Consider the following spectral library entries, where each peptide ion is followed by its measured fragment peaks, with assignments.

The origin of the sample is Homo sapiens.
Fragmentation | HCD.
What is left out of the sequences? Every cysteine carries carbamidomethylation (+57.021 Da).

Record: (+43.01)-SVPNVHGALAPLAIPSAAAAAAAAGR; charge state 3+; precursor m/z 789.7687
101.071: 126
120.081: 244
129.102: 143
130.086: 32
136.076: 279
143.118: 40
147.112: 51
155.081: 43
159.091: 31
175.119: 120 [y1]
183.114: 31
183.149: 167 [internal PL-CO]
185.092: 41 [internal PS]
197.127: 31 [internal VP]
198.087: 80
201.124: 38
211.144: 109 [internal PL]
212.102: 50 [b2-H2O]
215.139: 43
218.059: 100
221.359: 105
221.387: 71
226.118: 36
229.154: 39
238.118: 37 [internal PSA-H2O]
242.149: 35 [internal GAL]
244.165: 33
256.128: 95 [internal PSA]
256.165: 87 [internal ALA]
282.180: 216 [internal LAP]
295.166: 36
327.164: 90 [b3]
341.217: 165
374.216: 41 [y4]
398.201: 32 [internal PSAAA]
445.253: 46 [y5]
469.241: 30 [internal PSAAAA]
490.276: 34
492.761: 194 [y12^2+]
495.260: 121 [b10^2+]
509.268: 41
516.287: 127 [y6]
543.789: 102 [b11^2+]
544.283: 43
587.324: 159 [y7]
658.358: 132 [y8]
729.401: 103 [y9]
748.344: 33
760.418: 30
800.430: 93 [y10]
805.389: 32 [b8]
844.433: 49
887.461: 145 [y11]
888.479: 36
918.477: 149 [b9]
946.496: 31
984.519: 999 [y12]
989.515: 491 [b10]
991.508: 41
1041.588: 37
1199.651: 51 [b12]
1227.670: 35
1270.686: 205 [b13]
1383.767: 118 [b14]
Confidence: 99%

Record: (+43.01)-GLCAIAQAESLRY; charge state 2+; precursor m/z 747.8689
104.053: 45
110.071: 68
120.081: 279
129.102: 112
130.086: 37
133.043: 205 [Imm-C(cam)]
136.075: 121 [Imm-Y]
143.117: 146
147.112: 65
171.112: 87
175.118: 125
183.149: 55
186.087: 48
186.123: 45 [a2]
203.101: 56
204.080: 41 [internal CA-CO]
214.117: 230 [b2]
231.096: 85
231.144: 198
232.074: 95 [internal CA]
233.164: 95
240.133: 85
259.091: 56
261.159: 73
272.171: 101
283.139: 645
299.171: 85
311.170: 46
331.143: 38
331.196: 66
336.164: 36
338.181: 332 [y2]
345.157: 134 [internal LCA]
354.175: 999
357.221: 61 [internal SLR]
374.147: 390 [b3]
402.178: 40
429.197: 43
445.184: 763 [b4]
451.264: 78 [y3]
538.296: 329 [y4]
557.307: 42
558.267: 257 [b5]
576.328: 50
629.303: 82 [b6]
667.338: 189 [y5]
685.353: 39
691.357: 62
738.373: 305 [y6]
756.398: 176
804.433: 59
805.442: 64
828.399: 62 [b8]
848.418: 59 [y7-H2O]
849.408: 38 [y7-NH3]
866.433: 251 [y7]
869.479: 50
937.469: 622 [y8]
951.510: 73
952.504: 131
1048.602: 63
1050.554: 193 [y9]
1065.599: 45
1121.584: 137 [y10]
Confidence: 99%